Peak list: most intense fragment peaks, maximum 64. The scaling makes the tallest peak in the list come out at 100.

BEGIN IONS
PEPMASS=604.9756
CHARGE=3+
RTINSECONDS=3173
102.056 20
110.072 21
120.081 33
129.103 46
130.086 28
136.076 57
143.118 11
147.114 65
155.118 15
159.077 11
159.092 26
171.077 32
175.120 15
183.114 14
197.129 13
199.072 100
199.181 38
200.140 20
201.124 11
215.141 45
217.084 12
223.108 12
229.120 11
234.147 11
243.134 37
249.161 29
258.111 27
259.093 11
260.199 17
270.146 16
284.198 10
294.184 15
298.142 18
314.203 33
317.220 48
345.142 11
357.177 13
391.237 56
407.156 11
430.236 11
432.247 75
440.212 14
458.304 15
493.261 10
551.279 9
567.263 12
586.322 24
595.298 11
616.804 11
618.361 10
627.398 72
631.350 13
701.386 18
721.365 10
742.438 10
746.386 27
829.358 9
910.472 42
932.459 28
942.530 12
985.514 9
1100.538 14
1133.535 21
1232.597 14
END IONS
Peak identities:
- y1, 147.114
- y1-18, 129.103
- a2, 215.141
- b2, 243.134
- immonium F, 120.081
- y1-17, 130.086
- immonium H, 110.072
- immonium E, 102.056
- y6, 701.386
- y2, 260.199
- y4, 458.304
- y9, 1100.538
- y12(2+), 721.365
- y8(2+), 493.261
- y8, 985.514
Ranked matches:
- IEELDLDFHNEPTLK	firm
Precursor mass error: +6.0 ppm | Share of listed intensity explained: 26% | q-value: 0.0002 | Protein: Glycerol kinase (GUT1, P32190) | Location: 132-146 | Species: Saccharomyces cerevisiae | Precursor neutral mass: 1811.905 Da | Residues the ladder does not order: I1-E2, L4-L6, F8-H9, N10-E11, P12-T13

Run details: The sample is from Saccharomyces cerevisiae. Sample conditions: material: mitochondria; genotype: fmp40 deletion; method: Orbitrap Exploris 480, DDA positive mode. Protease: trypsin. The technique used to fragment the peptides was HCD.